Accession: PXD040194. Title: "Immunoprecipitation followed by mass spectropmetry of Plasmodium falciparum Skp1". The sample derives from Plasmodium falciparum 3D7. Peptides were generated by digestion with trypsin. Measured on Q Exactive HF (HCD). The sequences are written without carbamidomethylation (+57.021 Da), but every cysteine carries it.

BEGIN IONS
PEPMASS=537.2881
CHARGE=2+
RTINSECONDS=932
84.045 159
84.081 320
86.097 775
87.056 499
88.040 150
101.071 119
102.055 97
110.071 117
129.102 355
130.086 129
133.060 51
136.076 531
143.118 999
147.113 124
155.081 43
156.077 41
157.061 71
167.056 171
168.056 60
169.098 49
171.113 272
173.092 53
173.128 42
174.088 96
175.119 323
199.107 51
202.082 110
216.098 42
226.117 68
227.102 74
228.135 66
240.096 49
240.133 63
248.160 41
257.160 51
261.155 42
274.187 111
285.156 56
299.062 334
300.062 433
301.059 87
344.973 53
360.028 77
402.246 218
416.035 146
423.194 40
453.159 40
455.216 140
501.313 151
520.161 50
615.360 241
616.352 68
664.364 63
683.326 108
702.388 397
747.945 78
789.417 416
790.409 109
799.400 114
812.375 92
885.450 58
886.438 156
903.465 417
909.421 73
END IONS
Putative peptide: GLNSSNVQVR
How sure: 99%
Molecular formula: C43H76N16O16; Calculated mass: 1072.5625 Da; Bond coverage: 8 of 9; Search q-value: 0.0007; Protein match: Karyopherin beta (PF3D7_0524000, Q8I3M5); Observed mass: 1072.562 Da
Labelled peaks: 84.045 (Imm-Q-NH3) | 86.097 (Imm-L/I) | 87.056 (Imm-N) | 101.071 (Imm-Q) | 143.118 (a2) | 171.113 (b2) | 174.088 (int NS-CO) | 175.119 (y1) | 202.082 (int NS) | 228.135 (int LN) | 257.160 (a3) | 274.187 (y2) | 285.156 (b3) | 402.246 (y3) | 501.313 (y4) | 615.360 (y5) | 702.388 (y6) | 789.417 (y7) | 885.450 (y8-H2O) | 886.438 (y8-NH3) | 903.465 (y8)